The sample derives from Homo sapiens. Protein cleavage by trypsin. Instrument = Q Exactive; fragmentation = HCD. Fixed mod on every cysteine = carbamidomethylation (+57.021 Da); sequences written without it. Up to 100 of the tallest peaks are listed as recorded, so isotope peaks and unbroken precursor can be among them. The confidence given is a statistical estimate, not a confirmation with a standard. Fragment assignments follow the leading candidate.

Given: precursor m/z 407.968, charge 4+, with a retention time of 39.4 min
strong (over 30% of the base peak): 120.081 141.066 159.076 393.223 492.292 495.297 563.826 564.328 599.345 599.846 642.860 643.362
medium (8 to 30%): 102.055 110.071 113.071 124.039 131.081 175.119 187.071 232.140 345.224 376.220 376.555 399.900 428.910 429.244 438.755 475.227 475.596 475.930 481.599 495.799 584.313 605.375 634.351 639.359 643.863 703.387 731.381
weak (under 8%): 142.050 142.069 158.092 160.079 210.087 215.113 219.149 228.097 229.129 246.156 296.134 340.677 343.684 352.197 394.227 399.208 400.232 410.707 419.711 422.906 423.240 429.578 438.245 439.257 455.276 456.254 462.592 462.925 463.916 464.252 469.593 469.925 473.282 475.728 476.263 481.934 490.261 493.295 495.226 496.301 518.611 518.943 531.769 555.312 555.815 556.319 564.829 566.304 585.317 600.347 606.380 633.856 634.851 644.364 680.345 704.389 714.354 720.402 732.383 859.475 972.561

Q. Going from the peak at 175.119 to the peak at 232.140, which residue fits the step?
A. Delta = 57.021; match: glycine (G) (residue mass 57.021).

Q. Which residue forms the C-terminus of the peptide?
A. The residue is arginine (R).

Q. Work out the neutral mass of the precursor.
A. The value is 1627.843 Da, the product of (m/z − 1.00728) and 4.

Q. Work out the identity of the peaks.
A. y1+ +R (175.12), y2+ +G (232.14), y3+ +L (345.22), y4+ +F (492.29), y5+ +I (605.38), y6+ +D (720.40), y7++ +R (438.76), y8++ +L (495.30), y9++ +H (563.83), y9+++ (376.22), y10++ +A (599.35), y10+++ (399.90), y11++ +S (642.86), y11+++ (428.91), y12+++ +T (462.59), y13+++ +G (481.60), b2+ +GE (187.07), y1-NH3+ (158.09), y2-NH3+ (215.11), y7-NH3+ (859.48), y8-NH3+ (972.56), y9-NH3++ (555.31), y11-H2O++ (633.86), y11-NH3++ (634.35), a2+ (159.08), int. SAH (296.13), imm. E (102.06), imm. H (110.07), imm. F (120.08), a2+ isotope (160.08), y9+++ isotope (376.56), y10+++ isotope (400.23), y11+++ isotope (429.24), y11+++ 2nd isotope (429.58), y7++ isotope (439.26), y12+++ isotope (462.93), y13+++ isotope (481.93), y4+ isotope (493.30), y8++ isotope (495.80), y8++ 2nd isotope (496.30), y9-NH3++ isotope (555.82), y9-NH3++ 2nd isotope (556.32), y9++ isotope (564.33), y9++ 2nd isotope (564.83), y10++ isotope (599.85), y10++ 2nd isotope (600.35), y5+ isotope (606.38), y11-NH3++ isotope (634.85), y11++ isotope (643.36), y11++ 2nd isotope (643.86), y11++ 3rd isotope (644.36)

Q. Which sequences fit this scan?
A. GEGTSAHLRDIFLGR
Probability correct: 99%
Next best: none found
Probably co-isolated: ERIGQFVFAR (3+, m/z 408.23): y2+ (246.16), y3+ (393.22), b4+ (456.25), b5+ (584.31), y5+ (639.36), b6+ (731.38)